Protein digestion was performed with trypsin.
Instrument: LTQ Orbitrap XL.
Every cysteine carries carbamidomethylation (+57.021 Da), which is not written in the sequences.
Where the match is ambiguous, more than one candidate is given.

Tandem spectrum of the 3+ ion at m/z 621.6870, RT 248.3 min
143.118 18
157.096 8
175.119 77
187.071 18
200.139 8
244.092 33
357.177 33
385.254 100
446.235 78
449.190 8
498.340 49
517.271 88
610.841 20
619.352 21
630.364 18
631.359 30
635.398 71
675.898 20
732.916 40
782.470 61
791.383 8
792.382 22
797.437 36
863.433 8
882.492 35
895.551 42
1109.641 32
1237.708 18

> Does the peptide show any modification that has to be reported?
Negative.

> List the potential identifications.
#1 VGLENLQDVLFHLPLR, probability 0.85
#2 VGLENIQDVLFHLPLR, probability 0.15
Leucine and isoleucine cannot be told apart here.

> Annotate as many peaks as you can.
385.254 (y3), 175.119 (y1), 635.398 (y5), 782.470 (y6), 498.340 (y4), 895.551 (y7), 732.916 (y12(2+)), 797.437 (y13(2+)), 882.492 (y15(2+)), 357.177 (int. LEN), 244.092 (int. EN), 1109.641 (y9), 619.352 (y10(2+)), 610.841 (y10-NH3(2+)), 675.898 (y11(2+)), 1237.708 (y10), 157.096 (b2)

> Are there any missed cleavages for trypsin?
It has none.